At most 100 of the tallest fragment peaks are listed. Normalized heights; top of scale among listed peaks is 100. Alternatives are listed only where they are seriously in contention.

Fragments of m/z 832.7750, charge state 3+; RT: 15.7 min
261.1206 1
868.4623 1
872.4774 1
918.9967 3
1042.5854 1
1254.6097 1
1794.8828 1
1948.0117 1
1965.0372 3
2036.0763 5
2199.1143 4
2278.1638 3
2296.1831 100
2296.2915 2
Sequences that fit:
- SLPYAQTLQDHLSGLQELNLQK (prob. 0.90)
Calculated mass: 2495.3020 Da; Precursor error: +0.5 ppm; Matched intensity: 98%; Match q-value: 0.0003; Neutral mass: 2495.303 Da
Peak annotations: 261.1206 -> internal PY, 868.4623 -> y15^2, 872.4774 -> y7, 918.9967 -> y16^2, 1042.5854 -> y9, 1254.6097 -> b11, 1948.0117 -> y17-17, 1965.0372 -> y17, 2036.0763 -> y18, 2199.1143 -> y19, 2278.1638 -> y20-18, 2296.1831 -> y20

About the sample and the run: Digested with trypsin.